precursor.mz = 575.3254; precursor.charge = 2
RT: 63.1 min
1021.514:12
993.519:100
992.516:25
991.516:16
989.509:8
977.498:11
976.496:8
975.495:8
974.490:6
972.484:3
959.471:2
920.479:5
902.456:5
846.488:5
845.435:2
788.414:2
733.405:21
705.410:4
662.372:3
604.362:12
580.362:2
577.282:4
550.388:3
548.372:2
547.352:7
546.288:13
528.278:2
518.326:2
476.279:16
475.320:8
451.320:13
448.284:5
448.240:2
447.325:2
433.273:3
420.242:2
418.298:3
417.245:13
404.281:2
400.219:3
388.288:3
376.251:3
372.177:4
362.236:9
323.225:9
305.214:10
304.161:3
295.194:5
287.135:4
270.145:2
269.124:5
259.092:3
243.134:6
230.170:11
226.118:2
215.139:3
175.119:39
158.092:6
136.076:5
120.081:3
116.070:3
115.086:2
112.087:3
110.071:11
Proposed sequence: (+304.21)-GLEELER 70% / (+304.21)-GLEEELR 5%
The order of two neighbouring residues is in doubt.
Fragment assignments under the best match: 175.12 [y1], 304.16 [y2], 417.25 [y3], 546.29 [y4], 788.41 [y6], 362.24 [b1], 475.32 [b2], 604.36 [b3], 733.41 [b4], 846.49 [b5], 158.09 [y1-NH3], 287.14 [y2-NH3], 400.22 [y3-NH3], 528.28 [y4-H2O], 447.33 [a2], 705.41 [a4], 372.18 [internal LEE], 112.09 [R-NH3 immonium], 305.21 [cleaved tag]

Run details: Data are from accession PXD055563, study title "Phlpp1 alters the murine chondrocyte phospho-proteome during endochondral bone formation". The sample derives from Mus musculus. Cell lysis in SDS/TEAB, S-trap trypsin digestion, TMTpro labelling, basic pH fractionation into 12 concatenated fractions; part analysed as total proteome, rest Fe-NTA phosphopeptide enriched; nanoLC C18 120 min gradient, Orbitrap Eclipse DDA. Experimental condition: material: chondrocytes; extract: total protein (unenriched); fraction: 01. The proteins underwent trypsin digestion.